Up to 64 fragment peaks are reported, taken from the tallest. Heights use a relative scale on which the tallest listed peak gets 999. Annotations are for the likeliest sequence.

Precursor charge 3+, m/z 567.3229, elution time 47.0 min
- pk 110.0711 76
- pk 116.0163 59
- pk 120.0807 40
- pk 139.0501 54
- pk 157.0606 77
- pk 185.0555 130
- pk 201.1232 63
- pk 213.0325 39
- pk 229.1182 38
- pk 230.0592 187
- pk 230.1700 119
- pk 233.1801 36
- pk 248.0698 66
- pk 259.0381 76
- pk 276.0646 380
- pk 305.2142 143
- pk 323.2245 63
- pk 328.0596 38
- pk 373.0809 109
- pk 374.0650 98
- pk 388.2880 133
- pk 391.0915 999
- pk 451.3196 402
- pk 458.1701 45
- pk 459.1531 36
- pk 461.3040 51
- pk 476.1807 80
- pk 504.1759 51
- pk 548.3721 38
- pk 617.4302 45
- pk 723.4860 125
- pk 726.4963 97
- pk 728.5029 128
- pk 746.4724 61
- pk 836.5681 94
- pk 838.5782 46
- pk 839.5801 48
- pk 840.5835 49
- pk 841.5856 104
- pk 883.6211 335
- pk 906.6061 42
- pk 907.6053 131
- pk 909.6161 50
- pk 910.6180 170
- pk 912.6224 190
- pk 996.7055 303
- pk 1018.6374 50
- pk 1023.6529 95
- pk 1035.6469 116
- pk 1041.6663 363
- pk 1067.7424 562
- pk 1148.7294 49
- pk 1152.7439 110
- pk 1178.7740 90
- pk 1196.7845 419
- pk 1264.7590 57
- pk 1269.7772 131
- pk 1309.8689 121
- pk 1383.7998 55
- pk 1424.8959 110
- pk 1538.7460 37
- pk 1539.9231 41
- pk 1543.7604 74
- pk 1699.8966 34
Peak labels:
- b3, 391.0915
- y4, 1067.7424
- y5, 1196.7845
- y1, 451.3196
- b2, 276.0646
- y2, 883.6211
- y3, 996.7055
- whole tag, 305.2142
- y6, 1309.8689
- y7, 1424.8959
- b3-H2O, 373.0809
- y5-H2O, 1178.7740
- a4, 476.1807
- a2, 248.0698
- int DL-CO, 201.1232
- int EALK(+304.21), 746.4724
- b4, 504.1759
- int ALK(+304.21), 617.4302
- y8, 1539.9231
- int DL, 229.1182
Putative peptide: C(+57.02)DDLEALK(+304.21)K(+304.21) (secure)
Elemental formula: C61[13C]14H128N14[15N]4O23S
Share of listed intensity explained: 53%
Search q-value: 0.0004
Protein: Integrin beta-1 (Itgb1, P49134)
Residues: 64-72
Species: Rattus norvegicus
Measured neutral mass: 1698.947 Da
Residues whose order the peaks leave open: none

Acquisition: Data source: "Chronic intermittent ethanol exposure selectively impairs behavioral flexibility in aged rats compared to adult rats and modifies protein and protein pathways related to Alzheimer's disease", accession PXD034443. The biological source of the sample is Rattus norvegicus. The sample: material: hippocampus; time: young adult (8 weeks old at start); tmt mix: ethanol gavage and water gavage rats; fraction: 18. Digested with trypsin. Source instrument: Q Exactive HF.